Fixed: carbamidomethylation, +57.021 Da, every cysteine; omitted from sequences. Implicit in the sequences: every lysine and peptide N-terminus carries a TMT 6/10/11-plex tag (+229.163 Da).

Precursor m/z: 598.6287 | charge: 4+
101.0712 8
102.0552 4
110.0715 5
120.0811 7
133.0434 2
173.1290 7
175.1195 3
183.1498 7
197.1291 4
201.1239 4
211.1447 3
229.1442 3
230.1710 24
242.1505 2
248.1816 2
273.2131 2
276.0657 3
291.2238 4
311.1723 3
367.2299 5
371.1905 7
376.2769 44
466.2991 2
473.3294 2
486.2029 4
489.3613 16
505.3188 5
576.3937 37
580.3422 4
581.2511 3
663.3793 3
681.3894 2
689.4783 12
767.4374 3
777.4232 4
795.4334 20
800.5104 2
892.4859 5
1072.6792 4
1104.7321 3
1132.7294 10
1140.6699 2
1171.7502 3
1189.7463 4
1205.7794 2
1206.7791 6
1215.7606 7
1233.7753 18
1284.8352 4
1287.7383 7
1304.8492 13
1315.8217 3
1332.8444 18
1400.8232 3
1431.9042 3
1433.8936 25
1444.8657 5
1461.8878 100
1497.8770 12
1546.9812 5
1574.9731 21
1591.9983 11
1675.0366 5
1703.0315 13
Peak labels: 376.28 (y1 +K) | 489.36 (y2 +L) | 576.39 (y3 +S) | 689.48 (y4 +I) | 1132.73 (b5) | 1233.78 (b6 +T) | 1332.84 (b7 +V) | 1461.89 (b8 +E) | 1574.97 (b9 +L) | 1703.03 (b10 +Q) | 800.51 (y5-NH3) | 1215.76 (b6-H2O) | 1315.82 (b7-NH3) | 1444.87 (b8-NH3) | 1104.73 (a5) | 1205.78 (a6) | 1304.85 (a7) | 1433.89 (a8) | 1546.98 (a9) | 1675.04 (a10) | 173.13 (internal-TV-CO) | 201.12 (internal-TV) | 242.15 (internal-LQ) | 101.07 (Imm-Q) | 102.06 (Imm-E) | 120.08 (Imm-F) | 230.17 (whole tag)
Putative IDs:
#1 RKFLETVELQISLK [high]
Mods: only the fixed ones | Calculated mass: 2390.4870 Da | Precursor error: -0.5 ppm | Intensity explained: 71% | Source protein: Large ribosomal subunit protein uL1 (RPL10A, P62906) | Protein positions: 26-39 | Organism: Homo sapiens | Residues whose order the peaks leave open: R1-E5

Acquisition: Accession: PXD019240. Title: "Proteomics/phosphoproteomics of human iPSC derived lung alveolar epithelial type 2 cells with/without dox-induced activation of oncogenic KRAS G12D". The sample was sourced from Homo sapiens. Recorded for this sample: strain: iPSC line with NKX2-1 GFP and SFTPC tdTomato reporters; material: iPSC-derived alveolar epithelial type 2 cells; genotype: doxycycline-inducible KRAS G12D in AAVS1; extract: whole proteome; tmt mix: doxycycline vs vehicle. For digestion, trypsin was used. The instrument used was Q Exactive HF-X. The software merged each recognised isotope cluster into one peak at charge 1.